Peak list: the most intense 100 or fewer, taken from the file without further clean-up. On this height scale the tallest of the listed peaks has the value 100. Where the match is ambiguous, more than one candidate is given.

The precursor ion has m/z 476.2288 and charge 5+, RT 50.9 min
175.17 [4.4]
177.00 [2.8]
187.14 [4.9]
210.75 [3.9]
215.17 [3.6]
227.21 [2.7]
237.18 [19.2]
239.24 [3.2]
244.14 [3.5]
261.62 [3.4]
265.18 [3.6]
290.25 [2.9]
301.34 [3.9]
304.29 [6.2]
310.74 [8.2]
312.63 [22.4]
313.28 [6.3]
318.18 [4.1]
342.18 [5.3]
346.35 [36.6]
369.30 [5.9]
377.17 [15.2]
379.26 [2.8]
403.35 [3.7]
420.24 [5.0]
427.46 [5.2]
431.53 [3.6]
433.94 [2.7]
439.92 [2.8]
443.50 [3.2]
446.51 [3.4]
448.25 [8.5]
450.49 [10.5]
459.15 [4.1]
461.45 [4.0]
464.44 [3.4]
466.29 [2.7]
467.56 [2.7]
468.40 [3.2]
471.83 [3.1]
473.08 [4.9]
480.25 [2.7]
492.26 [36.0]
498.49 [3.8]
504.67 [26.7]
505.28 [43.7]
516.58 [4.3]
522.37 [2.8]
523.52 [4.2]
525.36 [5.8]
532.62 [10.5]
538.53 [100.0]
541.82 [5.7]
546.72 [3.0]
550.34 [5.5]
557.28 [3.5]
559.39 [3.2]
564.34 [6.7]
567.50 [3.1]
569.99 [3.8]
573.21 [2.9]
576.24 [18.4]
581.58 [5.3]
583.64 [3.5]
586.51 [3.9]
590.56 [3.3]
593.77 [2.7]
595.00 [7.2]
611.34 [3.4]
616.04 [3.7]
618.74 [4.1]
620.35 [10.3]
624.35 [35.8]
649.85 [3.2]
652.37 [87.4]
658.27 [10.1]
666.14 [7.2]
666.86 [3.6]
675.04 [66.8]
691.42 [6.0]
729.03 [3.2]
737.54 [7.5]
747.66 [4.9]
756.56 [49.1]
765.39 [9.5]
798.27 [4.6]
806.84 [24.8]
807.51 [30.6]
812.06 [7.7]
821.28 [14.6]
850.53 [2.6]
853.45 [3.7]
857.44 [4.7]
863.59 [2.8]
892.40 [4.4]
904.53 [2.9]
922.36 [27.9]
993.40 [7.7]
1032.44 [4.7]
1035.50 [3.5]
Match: SRGFGFITYC[+57.0215]RPEDAKDAMR
Probability: 99%
Close rivals: nothing close
Elemental formula: C102H157N31O31S2
Calculated monoisotopic mass: 2376.1103 Da
Intensity explained: 56%
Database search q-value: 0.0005
Protein match: Cold-inducible RNA-binding protein-like (LOC110081132, A0A6J0U042)
Organism: Pogona vitticeps
Precursor neutral mass: 2376.108 Da
Stretches of unproven order: S1-R2, G3-F4, C10-R11, P12-D14, A18-M19
Peak identities:
y1	175.17
b2	244.14
y5^2+	310.74
y6^2+	346.35
y3	377.17
b4	448.25
y11^3+	450.49
y4	492.26
y12^3+	504.67
b5	505.28
y13-18^3+ or y13-17^3+	532.62
y13^3+	538.53
y14^3+	576.24
y5	620.35
b6	652.37
y11^2+	675.04
y6	691.42
y12^2+	756.56
b7	765.39
y13^2+	806.84
y9	1032.44

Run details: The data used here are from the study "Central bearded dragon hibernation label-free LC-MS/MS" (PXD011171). Organism(s): Pogona vitticeps. The protein sample was treated with trypsin for digestion. Run on Orbitrap Fusion Lumos. Fragment m/z values are accurate only to about 0.5.